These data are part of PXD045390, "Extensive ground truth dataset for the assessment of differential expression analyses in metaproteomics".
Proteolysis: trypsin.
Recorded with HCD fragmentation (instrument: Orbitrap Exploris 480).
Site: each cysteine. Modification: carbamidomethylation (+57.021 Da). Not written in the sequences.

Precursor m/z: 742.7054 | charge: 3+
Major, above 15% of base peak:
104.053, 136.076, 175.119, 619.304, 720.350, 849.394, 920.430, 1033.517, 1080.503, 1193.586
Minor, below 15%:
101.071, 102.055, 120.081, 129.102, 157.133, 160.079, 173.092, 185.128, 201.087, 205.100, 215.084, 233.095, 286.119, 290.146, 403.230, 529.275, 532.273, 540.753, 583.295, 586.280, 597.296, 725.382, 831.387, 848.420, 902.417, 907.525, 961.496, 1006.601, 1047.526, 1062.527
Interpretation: MTATFDKVADIIAETSEIDR [99%]
Modified residues: none | Calculated monoisotopic mass: 2225.0886 Da | Explained intensity: 82% | Backbone bonds with an ion: 11 of 19 | Protein's organism: Rhizobium leguminosarum | Order taken from the database: M1-T2, A3-D10
Labelled peaks:
920.43	y8
849.39	y7
720.35	y6
1080.50	b10
1193.59	b11
619.30	y5
1033.52	y9
175.12	y1
104.05	imm M
540.75	b10++
233.10	b2
205.10	a2
532.27	y4
902.42	y8-H2O
201.09	AE internal
403.23	y3
185.13	IA internal
286.12	b3-H2O
120.08	imm F
831.39	y7-H2O
173.09	TA internal
597.30	b11++
290.15	y2
102.06	imm E
157.13	IA-CO internal
215.08	b2-H2O